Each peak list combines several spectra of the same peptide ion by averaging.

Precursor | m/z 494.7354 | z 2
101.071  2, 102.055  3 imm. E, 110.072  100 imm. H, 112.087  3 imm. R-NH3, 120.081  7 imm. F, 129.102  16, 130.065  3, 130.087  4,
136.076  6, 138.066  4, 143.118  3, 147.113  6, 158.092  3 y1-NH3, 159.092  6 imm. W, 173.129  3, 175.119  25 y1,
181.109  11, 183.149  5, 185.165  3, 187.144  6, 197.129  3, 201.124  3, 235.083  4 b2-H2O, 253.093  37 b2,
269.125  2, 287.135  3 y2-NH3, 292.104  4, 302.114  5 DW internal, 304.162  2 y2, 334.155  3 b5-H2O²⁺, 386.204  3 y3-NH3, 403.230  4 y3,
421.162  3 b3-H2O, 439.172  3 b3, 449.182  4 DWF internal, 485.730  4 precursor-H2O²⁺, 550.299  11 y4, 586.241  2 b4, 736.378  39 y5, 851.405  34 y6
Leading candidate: HDWFVER (confident, 99%)
Mods: none | Monoisotopic mass: 987.4563 Da | Intensity explained: 78% | Bonds covered: 6 of 6 | Protein match: Succinylornithine transaminase (astC, P77581)

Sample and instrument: This one is from Escherichia coli. The peptide ions were fragmented by HCD.